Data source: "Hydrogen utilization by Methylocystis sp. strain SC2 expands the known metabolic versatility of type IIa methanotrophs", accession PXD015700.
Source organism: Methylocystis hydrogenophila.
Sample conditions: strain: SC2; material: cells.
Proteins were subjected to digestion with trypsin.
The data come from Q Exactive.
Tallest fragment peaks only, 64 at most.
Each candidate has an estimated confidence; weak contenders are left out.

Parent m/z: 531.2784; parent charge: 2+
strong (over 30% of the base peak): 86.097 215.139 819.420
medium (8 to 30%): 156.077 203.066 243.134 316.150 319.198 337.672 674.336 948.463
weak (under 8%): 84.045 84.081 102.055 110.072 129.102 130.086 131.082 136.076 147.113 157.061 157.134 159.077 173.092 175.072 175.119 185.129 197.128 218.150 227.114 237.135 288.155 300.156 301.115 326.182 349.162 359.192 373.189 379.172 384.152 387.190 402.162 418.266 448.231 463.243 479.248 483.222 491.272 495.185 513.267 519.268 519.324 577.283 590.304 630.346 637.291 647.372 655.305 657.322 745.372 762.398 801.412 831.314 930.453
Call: LEGDQTVTAK [near certain]
Mods: none; Formula: C44H76N12O18; Monoisotopic mass: 1060.5401 Da; Mass error: +2.1 ppm; Explained intensity: 67%; Bonds covered: 8 of 9; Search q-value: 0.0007
Marked peaks:
mz,ion
84.05,immonium E-H2O
84.08,immonium K-NH3
86.10,immonium L/I
102.06,immonium E
129.10,y1-H2O
130.09,y1-NH3
147.11,y1
173.09,TA internal
215.14,a2
218.15,y2
243.13,b2
300.16,b3
301.12,GDQ internal
319.20,y3
373.19,y7-NH3++
402.16,GDQT internal
418.27,y4
630.35,y6-NH3
647.37,y6
745.37,y7-NH3
762.40,y7
801.41,y8-H2O
819.42,y8
930.45,y9-H2O
948.46,y9